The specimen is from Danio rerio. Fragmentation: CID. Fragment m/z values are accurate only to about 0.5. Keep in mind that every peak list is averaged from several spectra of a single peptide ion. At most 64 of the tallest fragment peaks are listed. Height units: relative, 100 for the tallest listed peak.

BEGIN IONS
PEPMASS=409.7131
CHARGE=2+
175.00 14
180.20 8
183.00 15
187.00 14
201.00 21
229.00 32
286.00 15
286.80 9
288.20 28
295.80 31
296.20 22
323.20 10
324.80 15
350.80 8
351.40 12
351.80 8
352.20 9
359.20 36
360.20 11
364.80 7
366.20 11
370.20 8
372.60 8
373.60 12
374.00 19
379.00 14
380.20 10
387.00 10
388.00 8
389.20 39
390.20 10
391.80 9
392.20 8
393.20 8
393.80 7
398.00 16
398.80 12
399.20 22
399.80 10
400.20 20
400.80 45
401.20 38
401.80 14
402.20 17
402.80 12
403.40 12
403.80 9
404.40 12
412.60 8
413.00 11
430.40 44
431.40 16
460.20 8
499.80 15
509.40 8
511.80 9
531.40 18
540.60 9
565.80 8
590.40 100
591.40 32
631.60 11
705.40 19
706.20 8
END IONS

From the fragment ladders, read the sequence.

At charge 2+, a precursor m/z of 409.7131 gives a neutral mass of 817.412 Da.

The y series is read from the C-terminus and starts from water plus a proton (19.018):
y1 175.00: +155.98 = R
y2 288.20: +113.20 = L/I
y3 359.20: +71.00 = A
y4 430.40: +71.20 = A
y ion 590.40: +160.00 = possibly C + G
y ion 705.40: +115.00 = D
End of the y ladder to MH+: 113.02 = L/I

b series read N-terminus first; origin at a proton (1.007):
b2 229.00: +227.99 = possibly D + L/I, or E + V, or M + P, or N + N
b ion 389.20: +160.20 = possibly C + G
b ion 460.20: +71.00 = A
b ion 531.40: +71.20 = A
How far from the last b ion to MH+ minus water? 269.01 = possibly L/I + R

Together the steps give LD{160.20}AALR, with each open stretch written as its mass. L stands for leucine or isoleucine, which have the same mass.

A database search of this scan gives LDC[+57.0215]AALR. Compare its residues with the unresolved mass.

160.20 Da is C[+57.0215], whose residues add up to 160.031.
Total: 817.412 Da calculated, 817.412 Da from the precursor.

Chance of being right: 99%
Peak annotations:
| m/z | ion |
|---|---|
| 175.00 | y1 |
| 288.20 | y2 |
| 359.20 | y3 |
| 430.40 | y4 |
| 590.40 | y5 |
| 295.80 | y5^2 |
| 705.40 | y6 |
| 229.00 | b2 |
| 389.20 | b3 |
| 460.20 | b4 |
| 531.40 | b5 |
| 400.80 | precursor-18^2 |
| 360.20 | y3 13C |
| 390.20 | b3 13C |
| 431.40 | y4 13C |
| 591.40 | y5 13C |